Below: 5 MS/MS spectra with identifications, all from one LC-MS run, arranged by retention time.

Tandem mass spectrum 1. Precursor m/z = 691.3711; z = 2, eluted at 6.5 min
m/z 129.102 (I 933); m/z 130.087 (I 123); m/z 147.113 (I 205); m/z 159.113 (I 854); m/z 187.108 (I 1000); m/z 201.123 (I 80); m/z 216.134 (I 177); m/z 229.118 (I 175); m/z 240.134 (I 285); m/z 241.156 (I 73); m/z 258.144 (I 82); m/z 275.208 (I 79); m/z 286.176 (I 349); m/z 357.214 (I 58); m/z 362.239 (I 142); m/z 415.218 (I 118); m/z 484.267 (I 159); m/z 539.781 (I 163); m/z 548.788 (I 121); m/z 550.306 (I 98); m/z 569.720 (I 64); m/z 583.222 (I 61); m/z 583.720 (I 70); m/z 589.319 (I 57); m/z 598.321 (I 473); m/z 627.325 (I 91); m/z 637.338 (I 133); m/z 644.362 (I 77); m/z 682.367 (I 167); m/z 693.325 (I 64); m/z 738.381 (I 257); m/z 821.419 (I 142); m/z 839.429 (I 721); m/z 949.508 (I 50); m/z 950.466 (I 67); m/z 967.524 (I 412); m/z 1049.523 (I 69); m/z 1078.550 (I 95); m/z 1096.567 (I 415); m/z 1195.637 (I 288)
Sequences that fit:
#1 SVVEKTTSGMSKK 99%
Interpreted peaks:
- 129.10: y1-H2O
- 130.09: y1-NH3
- 147.11: y1
- 159.11: a2
- 187.11: b2
- 201.12: VE-CO internal
- 216.13: SK internal
- 229.12: VE internal
- 240.13: EK-H2O internal
- 258.14: EK internal
- 275.21: y2
- 286.18: b3
- 357.21: VEK internal
- 362.24: y3
- 415.22: b4
- 484.27: y9++
- 539.78: y10-H2O++
- 548.79: y10++
- 550.31: y5
- 589.32: y11-H2O++
- 598.32: y11++
- 637.34: y6
- 644.36: b6
- 682.37: p-H2O++
- 738.38: y7
- 821.42: y8-H2O
- 839.43: y8
- 949.51: y9-H2O
- 967.52: y9
- 1078.55: y10-H2O
- 1096.57: y10
- 1195.64: y11

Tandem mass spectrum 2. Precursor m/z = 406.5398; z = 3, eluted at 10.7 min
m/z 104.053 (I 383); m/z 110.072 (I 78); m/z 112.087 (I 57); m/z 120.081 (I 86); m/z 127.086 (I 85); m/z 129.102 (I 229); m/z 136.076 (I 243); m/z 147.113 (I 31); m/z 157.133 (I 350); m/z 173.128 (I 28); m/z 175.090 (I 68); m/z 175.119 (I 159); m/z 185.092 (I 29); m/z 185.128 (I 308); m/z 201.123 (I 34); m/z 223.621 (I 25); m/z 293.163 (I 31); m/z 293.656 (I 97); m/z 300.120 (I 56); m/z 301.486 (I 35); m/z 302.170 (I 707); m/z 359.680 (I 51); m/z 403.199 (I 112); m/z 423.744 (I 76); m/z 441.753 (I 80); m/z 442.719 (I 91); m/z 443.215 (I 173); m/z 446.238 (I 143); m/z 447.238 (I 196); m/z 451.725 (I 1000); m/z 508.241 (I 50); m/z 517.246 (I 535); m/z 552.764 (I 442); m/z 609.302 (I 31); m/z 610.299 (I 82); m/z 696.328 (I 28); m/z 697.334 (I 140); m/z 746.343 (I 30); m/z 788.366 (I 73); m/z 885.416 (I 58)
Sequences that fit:
#1 LAMPSDQRGSR 99%
Interpreted peaks:
- 104.05: imm(M)
- 112.09: imm(R-NH3)
- 157.13: a2
- 175.12: y1
- 185.09: PS internal
- 185.13: b2
- 293.16: y5-H2O++
- 293.66: y5-NH3++
- 300.12: PSD internal
- 301.49: y8+++
- 302.17: y5++
- 359.68: y6++
- 403.20: y7++
- 442.72: y8-H2O++
- 443.22: y8-NH3++
- 451.73: y8++
- 508.24: y9-H2O++
- 517.25: y9++
- 552.76: y10++
- 609.30: p++
- 788.37: y7-NH3
- 885.42: y8-NH3

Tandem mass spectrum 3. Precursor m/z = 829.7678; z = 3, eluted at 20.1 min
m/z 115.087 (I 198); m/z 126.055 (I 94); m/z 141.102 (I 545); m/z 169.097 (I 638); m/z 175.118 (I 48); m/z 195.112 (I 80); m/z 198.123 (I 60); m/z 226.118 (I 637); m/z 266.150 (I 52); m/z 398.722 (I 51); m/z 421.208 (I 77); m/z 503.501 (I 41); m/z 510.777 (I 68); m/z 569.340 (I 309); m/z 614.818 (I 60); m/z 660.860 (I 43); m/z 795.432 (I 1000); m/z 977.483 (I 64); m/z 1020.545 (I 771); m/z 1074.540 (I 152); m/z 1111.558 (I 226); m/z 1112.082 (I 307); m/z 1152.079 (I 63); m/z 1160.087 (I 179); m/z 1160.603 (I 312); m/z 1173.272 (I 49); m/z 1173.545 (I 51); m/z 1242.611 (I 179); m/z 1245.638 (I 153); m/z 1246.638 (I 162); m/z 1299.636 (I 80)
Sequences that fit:
#1 APPPPEPKAEVEPQPQPEPTPVR 90%
Interpreted peaks:
- 141.10: a2
- 169.10: b2
- 175.12: y1
- 195.11: PP internal
- 198.12: PQ-CO internal
- 226.12: PQ internal
- 266.15: b3
- 398.72: b8-H2O++
- 421.21: PPPE internal
- 510.78: y9++
- 569.34: y5
- 614.82: y11-NH3++
- 795.43: y7
- 1020.55: y9
- 1160.09: y21++

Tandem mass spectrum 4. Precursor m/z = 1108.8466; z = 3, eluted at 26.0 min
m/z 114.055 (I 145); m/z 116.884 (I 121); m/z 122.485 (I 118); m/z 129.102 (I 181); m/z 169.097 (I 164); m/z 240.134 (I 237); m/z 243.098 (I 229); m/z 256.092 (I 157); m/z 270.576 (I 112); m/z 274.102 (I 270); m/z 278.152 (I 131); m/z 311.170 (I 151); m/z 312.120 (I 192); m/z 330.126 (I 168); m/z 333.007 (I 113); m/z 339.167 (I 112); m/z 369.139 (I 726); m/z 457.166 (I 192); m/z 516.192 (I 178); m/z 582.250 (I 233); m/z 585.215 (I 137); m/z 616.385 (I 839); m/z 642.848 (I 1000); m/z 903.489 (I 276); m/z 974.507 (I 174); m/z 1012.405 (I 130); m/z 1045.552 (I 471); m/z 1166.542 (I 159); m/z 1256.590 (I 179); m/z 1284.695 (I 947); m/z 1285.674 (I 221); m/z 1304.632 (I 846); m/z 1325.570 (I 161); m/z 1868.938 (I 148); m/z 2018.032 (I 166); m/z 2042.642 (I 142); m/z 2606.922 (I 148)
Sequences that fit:
#1 [Acetyl]-AESGESGGPPGSQDSAAGAEGAGAPAAAASAEPKIMK 90%
Interpreted peaks:
- 114.06: b1
- 129.10: y1-H2O
- 169.10: AP internal
- 240.13: APA internal
- 243.10: b2
- 256.09: ESG-H2O internal
- 274.10: ESG internal
- 278.15: y2
- 311.17: APAA internal
- 312.12: b3-H2O
- 330.13: b3
- 339.17: PPGS internal
- 369.14: b4-H2O
- 516.19: b5
- 582.25: PPGSQD internal
- 585.22: b6-H2O
- 616.39: y5
- 642.85: y13++
- 903.49: y8
- 1045.55: y10
- 1284.70: y13
- 1304.63: y29++
- 1868.94: y21

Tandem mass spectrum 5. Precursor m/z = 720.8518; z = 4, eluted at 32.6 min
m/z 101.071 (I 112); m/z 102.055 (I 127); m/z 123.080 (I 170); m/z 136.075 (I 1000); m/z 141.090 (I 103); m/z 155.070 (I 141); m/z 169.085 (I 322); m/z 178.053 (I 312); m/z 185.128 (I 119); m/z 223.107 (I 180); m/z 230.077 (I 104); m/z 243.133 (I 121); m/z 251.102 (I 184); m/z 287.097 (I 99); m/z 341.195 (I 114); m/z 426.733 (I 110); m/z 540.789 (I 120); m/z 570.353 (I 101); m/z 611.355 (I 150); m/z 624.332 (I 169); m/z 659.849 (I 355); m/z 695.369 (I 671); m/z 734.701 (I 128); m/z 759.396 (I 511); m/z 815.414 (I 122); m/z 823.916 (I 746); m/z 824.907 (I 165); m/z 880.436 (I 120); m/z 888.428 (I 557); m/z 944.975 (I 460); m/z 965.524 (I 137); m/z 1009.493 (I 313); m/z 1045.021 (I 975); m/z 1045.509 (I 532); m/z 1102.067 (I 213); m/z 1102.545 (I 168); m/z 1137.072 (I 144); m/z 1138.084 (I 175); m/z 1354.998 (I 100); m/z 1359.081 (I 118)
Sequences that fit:
#1 YSNDGAALAELEEQAASANKPNFRGTR 90%
Interpreted peaks:
- 101.07: imm(Q)
- 102.06: imm(E)
- 136.08: imm(Y)
- 185.13: AL internal
- 223.11: a2
- 230.08: ND internal
- 243.13: EL internal
- 251.10: b2
- 287.10: NDG internal
- 624.33: y11++
- 659.85: y12++
- 695.37: y13++
- 734.70: y20+++
- 759.40: y14++
- 815.41: y15-NH3++
- 823.92: y15++
- 888.43: y16++
- 944.98: y17++
- 1009.49: y18++
- 1045.02: y19++
- 1137.07: y21++

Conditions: This sample is of Homo sapiens origin. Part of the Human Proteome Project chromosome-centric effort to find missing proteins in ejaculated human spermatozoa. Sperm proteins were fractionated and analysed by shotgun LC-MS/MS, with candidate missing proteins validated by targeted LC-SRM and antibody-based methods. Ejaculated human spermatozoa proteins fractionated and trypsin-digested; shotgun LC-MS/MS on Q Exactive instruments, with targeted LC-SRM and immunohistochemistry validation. Sample conditions: material: ejaculated spermatozoa. The protease used was trypsin. Which fragmentation method? HCD.